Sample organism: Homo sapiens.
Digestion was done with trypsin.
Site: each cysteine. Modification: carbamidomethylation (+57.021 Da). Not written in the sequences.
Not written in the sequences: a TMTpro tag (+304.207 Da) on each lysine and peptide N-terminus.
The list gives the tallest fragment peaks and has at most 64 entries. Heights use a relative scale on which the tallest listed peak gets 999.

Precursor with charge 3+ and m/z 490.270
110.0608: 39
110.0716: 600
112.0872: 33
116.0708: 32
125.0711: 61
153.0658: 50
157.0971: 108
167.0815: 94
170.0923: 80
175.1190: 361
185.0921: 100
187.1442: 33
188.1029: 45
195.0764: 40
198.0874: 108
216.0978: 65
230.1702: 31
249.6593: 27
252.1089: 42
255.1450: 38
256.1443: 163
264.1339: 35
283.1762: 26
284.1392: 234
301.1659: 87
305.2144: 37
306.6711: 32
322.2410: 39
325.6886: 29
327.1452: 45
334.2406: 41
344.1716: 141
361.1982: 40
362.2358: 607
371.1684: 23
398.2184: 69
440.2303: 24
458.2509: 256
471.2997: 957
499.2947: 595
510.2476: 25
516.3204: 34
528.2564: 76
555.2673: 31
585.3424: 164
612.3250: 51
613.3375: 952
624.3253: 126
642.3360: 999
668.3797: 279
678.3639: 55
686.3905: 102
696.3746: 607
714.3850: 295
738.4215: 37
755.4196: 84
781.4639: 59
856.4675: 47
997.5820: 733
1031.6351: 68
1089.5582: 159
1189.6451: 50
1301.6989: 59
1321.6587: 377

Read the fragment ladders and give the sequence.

The precursor, m/z 490.270 with charge state 3+, has neutral mass 1467.788 Da.

Reading from the C-terminal end, the y series starts at water plus a proton (19.018):
y1 175.1190: +156.1012 = R
y2 361.1982: +186.0792 = W
y3 458.2509: +97.0527 = P
y5 642.3360: +184.0851 = maybe P + S; order not shown
y6 755.4196: +113.0836 = L/I
y7 856.4675: +101.0479 = T
How far from the last y ion to MH+? 612.33 = an unread stretch

b series, read from the N-terminus, beginning at a proton (1.007):
b1 362.2358: +361.2285 = G with the terminal +304.21
b2 499.2947: +137.0589 = H
b3 613.3375: +114.0428 = N
b4 714.3850: +101.0475 = T

Result: GHNTL[184.0851 Da]PWR, incomplete where a mass is shown. L stands for leucine or isoleucine, which have the same mass.

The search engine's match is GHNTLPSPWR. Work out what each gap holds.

- PS: calculated 184.085, observed 184.0851
Whole peptide: calculated 1467.791 Da, measured 1467.788.

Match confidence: 99%
Explained peaks:
m/z 175.1190: y1
m/z 361.1982: y2
m/z 458.2509: y3
m/z 642.3360: y5
m/z 755.4196: y6
m/z 856.4675: y7
m/z 362.2358: b1
m/z 499.2947: b2
m/z 613.3375: b3
m/z 714.3850: b4
m/z 344.1716: y2-NH3
m/z 528.2564: y4-NH3
m/z 624.3253: y5-H2O
m/z 1089.5582: y9-H2O
m/z 696.3746: b4-H2O
m/z 334.2406: a1
m/z 471.2997: a2
m/z 585.3424: a3
m/z 686.3905: a4
m/z 157.0971: internal PS-CO
m/z 167.0815: internal PS-H2O
m/z 185.0921: internal PS
m/z 188.1029: internal NT-CO
m/z 198.0874: internal NT-H2O
m/z 216.0978: internal NT
m/z 252.1089: internal HN
m/z 256.1443: internal PW-CO
m/z 284.1392: internal PW
m/z 371.1684: internal SPW
m/z 110.0716: Imm-H
m/z 112.0872: Imm-R-NH3
m/z 305.2144: intact tag